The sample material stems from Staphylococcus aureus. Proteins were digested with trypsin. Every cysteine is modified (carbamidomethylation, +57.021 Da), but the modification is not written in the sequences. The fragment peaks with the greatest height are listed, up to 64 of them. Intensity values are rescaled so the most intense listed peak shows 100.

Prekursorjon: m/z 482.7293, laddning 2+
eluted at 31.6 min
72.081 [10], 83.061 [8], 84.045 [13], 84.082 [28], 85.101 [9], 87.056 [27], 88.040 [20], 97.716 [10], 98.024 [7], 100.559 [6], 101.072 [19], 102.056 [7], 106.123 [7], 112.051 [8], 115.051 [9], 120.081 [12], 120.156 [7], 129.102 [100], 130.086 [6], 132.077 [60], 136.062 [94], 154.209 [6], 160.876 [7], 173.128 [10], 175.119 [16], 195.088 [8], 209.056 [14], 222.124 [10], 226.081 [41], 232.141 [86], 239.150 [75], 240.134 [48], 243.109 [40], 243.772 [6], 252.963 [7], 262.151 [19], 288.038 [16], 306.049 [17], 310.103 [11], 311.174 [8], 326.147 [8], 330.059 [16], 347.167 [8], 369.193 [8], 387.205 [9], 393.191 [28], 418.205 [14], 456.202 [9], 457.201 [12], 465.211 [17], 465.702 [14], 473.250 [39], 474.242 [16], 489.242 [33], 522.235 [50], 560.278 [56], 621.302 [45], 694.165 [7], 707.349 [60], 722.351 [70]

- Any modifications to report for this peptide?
  None to report.

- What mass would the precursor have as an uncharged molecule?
  The m/z less the proton mass (1.00728), all multiplied by 2, is 963.444 Da.

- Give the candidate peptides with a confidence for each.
  NQTVEMSR
Conf.: 99%

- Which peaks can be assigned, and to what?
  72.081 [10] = imm. V, 83.061 [8] = ?, 84.045 [13] = imm. E-H2O, 84.082 [28] = ?, 85.101 [9] = ?, 87.056 [27] = a1, 88.040 [20] = ?, 97.716 [10] = ?, 98.024 [7] = ?, 100.559 [6] = ?, 101.072 [19] = imm. Q, 102.056 [7] = imm. E, 106.123 [7] = ?, 112.051 [8] = ?, 115.051 [9] = ?, 120.081 [12] = ?, 120.156 [7] = ?, 129.102 [100] = ?, 130.086 [6] = ?, 132.077 [60] = ?, 136.062 [94] = ?, 154.209 [6] = ?, 160.876 [7] = ?, 173.128 [10] = ?, 175.119 [16] = y1, 195.088 [8] = ?, 209.056 [14] = ?, 222.124 [10] = ?, 226.081 [41] = b2-NH3, 232.141 [86] = ?, 239.150 [75] = ?, 240.134 [48] = ?, 243.109 [40] = b2, 243.772 [6] = ?, 252.963 [7] = ?, 262.151 [19] = y2, 288.038 [16] = ?, 306.049 [17] = ?, 310.103 [11] = ?, 311.174 [8] = ?, 326.147 [8] = b3-H2O, 330.059 [16] = ?, 347.167 [8] = ?, 369.193 [8] = ?, 387.205 [9] = ?, 393.191 [28] = y3, 418.205 [14] = ?, 456.202 [9] = ?, 457.201 [12] = ?, 465.211 [17] = ?, 465.702 [14] = ?, 473.250 [39] = ?, 474.242 [16] = ?, 489.242 [33] = ?, 522.235 [50] = y4, 560.278 [56] = ?, 621.302 [45] = y5, 694.165 [7] = ?, 707.349 [60] = ?, 722.351 [70] = y6
Probably mixed in: QKFAAADGR, charge 2, m/z 482.25; its peaks: y2 232.141, y3 347.167, y4 418.205, y5 489.242, y6 560.278, y7 707.349